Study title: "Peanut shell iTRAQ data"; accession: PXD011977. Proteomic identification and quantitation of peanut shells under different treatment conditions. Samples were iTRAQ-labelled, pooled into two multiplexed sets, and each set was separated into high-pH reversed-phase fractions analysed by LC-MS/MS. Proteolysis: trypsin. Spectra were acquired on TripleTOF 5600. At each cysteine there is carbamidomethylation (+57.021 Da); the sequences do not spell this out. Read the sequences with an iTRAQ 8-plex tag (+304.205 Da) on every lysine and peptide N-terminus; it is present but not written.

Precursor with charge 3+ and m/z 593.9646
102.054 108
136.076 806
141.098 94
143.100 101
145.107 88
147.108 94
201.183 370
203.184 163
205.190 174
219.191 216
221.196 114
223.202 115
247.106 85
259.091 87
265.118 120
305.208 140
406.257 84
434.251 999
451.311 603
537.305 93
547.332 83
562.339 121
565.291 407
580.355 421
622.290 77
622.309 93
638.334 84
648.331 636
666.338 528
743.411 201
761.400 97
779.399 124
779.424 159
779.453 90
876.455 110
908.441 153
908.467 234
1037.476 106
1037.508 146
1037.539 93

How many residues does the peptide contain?
9 residues in total.

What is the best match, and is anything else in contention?
* EMTLEEYEK | firm

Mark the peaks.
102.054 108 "immonium E"
136.076 806 "immonium Y"
141.098 94 "?"
143.100 101 "?"
145.107 88 "?"
147.108 94 "?"
201.183 370 "?"
203.184 163 "?"
205.190 174 "?"
219.191 216 "?"
221.196 114 "?"
223.202 115 "?"
247.106 85 "?"
259.091 87 "internal EE"
265.118 120 "?"
305.208 140 "intact tag"
406.257 84 "a1"
434.251 999 "b1"
451.311 603 "y1"
537.305 93 "a2"
547.332 83 "?"
562.339 121 "y2-H2O"
565.291 407 "b2"
580.355 421 "y2"
622.290 77 "?"
622.309 93 "?"
638.334 84 "a3"
648.331 636 "b3-H2O"
666.338 528 "b3"
743.411 201 "y3"
761.400 97 "b4-H2O"
779.399 124 "?"
779.424 159 "b4"
779.453 90 "?"
876.455 110 "?"
908.441 153 "?"
908.467 234 "b5"
1037.476 106 "?"
1037.508 146 "b6"
1037.539 93 "?"

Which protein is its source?
Hyaluronan/mRNA-binding protein domain-containing protein (Ahy_B09g099458, A0A444XTS4), residues 228 to 236; it is shared, with other genes numbering 4.

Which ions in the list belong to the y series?
y1, y2 and y3.